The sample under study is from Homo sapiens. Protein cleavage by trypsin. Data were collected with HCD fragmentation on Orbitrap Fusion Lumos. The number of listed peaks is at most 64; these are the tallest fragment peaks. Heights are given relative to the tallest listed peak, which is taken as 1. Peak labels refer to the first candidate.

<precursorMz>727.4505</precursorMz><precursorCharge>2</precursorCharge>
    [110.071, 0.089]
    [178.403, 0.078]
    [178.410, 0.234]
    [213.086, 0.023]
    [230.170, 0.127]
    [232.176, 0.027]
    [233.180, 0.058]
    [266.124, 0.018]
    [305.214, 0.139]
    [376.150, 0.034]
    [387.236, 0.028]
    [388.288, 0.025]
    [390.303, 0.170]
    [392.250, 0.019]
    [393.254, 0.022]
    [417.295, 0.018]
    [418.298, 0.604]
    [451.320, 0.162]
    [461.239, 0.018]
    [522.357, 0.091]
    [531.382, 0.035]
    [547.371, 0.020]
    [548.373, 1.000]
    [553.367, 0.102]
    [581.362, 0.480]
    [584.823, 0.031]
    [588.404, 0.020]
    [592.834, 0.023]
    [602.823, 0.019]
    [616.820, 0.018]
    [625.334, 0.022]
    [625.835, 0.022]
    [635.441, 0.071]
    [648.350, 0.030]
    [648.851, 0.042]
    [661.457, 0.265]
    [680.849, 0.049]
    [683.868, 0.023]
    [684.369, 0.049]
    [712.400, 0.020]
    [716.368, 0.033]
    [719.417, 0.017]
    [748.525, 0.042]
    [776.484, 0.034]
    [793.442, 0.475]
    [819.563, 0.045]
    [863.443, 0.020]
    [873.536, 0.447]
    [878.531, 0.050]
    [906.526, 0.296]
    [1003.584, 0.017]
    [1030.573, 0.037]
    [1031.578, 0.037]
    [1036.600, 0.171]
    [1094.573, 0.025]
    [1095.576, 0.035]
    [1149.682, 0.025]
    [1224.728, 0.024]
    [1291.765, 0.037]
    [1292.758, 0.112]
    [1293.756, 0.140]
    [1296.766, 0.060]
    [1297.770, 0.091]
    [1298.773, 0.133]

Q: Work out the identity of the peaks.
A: 213.086 = internal PD, 305.214 = whole tag, 376.150 = internal YPD, 390.303 = a1, 418.298 = b1, 451.320 = y1, 548.373 = y2, 553.367 = a2, 581.362 = b2, 661.457 = y3, 776.484 = y4, 793.442 = b4, 873.536 = y5, 878.531 = a5, 906.526 = b5, 1003.584 = b6, 1036.600 = y6

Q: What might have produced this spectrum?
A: [+304.2071]-LYPDIPK[+304.2071] (prob. 99%)

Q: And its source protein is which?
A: Signal transducer and activator of transcription 3 (STAT3, P40763), residues 673 to 679 (shared; other genes: 1).

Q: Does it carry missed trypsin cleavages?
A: No.

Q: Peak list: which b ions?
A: b1, b2, b4, b5 and b6.

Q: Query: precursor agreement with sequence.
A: Using the theoretical m/z of 727.4491, one obtains an error of +1.9 ppm.